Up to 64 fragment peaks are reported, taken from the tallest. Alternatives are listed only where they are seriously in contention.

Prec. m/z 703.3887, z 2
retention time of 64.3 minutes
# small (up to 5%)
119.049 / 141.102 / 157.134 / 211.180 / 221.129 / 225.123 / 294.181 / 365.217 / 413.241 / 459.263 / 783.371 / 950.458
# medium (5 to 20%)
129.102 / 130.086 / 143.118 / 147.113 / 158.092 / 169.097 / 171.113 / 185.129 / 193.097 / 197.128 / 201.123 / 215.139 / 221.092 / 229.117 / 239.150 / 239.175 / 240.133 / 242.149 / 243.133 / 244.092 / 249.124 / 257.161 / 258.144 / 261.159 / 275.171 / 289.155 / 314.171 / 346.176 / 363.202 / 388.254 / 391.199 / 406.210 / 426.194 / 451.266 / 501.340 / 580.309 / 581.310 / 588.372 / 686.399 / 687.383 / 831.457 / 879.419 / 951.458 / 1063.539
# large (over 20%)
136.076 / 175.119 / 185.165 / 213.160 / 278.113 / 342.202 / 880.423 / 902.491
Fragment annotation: y1 = 147.11, y2 = 275.17, y3 = 388.25, y4 = 501.34, y5 = 588.37, y7 = 831.46, y8 = 902.49, b2 = 171.11, b4 = 391.20, y1-H2O = 129.10, y1-NH3 = 130.09, y2-H2O = 257.16, y2-NH3 = 258.14, a2 = 143.12, a4 = 363.20, int. GIA = 242.15, int. GYG = 278.11, immonium Y = 136.08
Leading candidate: IGYGIANESLLQK
Confidence: 0.99
Mods: none
Formula: C63H104N16O20
Precursor mass error: +1.1 ppm
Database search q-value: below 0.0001
Species: Priestia megaterium
Neutral mass: 1404.763 Da
Likely also present: IVELAPSDELYR, 2+, precursor 702.87. Ions: y1 = 175.12, b2 = 213.16, b3 = 342.20, y3 = 451.27, y4 = 580.31, y7 = 879.42, y8 = 950.46, y9 = 1063.54

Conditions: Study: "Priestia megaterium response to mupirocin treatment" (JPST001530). Biological source: Priestia megaterium NBRC 15308 = ATCC 14581. Protein digestion was performed with trypsin. The data come from Q Exactive.